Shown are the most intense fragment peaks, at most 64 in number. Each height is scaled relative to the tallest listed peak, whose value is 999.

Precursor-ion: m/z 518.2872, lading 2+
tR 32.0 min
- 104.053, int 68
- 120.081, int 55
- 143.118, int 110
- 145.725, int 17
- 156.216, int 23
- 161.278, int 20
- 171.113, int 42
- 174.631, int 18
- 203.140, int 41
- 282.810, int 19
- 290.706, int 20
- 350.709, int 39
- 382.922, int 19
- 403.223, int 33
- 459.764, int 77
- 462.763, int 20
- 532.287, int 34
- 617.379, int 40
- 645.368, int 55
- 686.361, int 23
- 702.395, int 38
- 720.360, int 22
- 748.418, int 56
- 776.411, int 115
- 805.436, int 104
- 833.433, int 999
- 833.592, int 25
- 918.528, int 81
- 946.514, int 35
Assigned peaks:
ion	m/z
imm(M)	104.053
imm(F)	120.081
int GI-CO	143.118
int GI	171.113
y2	203.140
b4	532.287
a5	617.379
b5	645.368
a6	748.418
b6	776.411
a7	805.436
b7	833.433
b8	946.514
Leading candidate: FLRDLMGIA
How sure: very high
Molecular formula: C47H78N12O12S
Calculated monoisotopic mass: 1034.5583 Da
Mass error: +1.5 ppm
Intensity explained: 78%
Source protein: Acetyl-CoA synthase subunit gamma (CPZ25_018695, A0A4V1GMH0)
Residues: 440-448
Taxon: Eubacterium maltosivorans

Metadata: Species of origin: Eubacterium maltosivorans. Eubacterium maltosivorans, a human gut bacterium, was grown on different quaternary amines (carnitine, choline, betaine) and a further condition to identify proteins such as trimethylamine methyltransferases and bacterial microcompartment proteins involved in their degradation. Each condition was done in two biological replicates and analysed by shotgun proteomics. Sample details: material: cells; medium: basal medium with 2.5 g/L peptone and 2.5 g/L yeast extract; treatment: carnitine; dose: 20 mM; time: late exponential phase. The protein sample was treated with trypsin for digestion. The peptide ions were fragmented by HCD; the mass spectrometer was Orbitrap Exploris 480.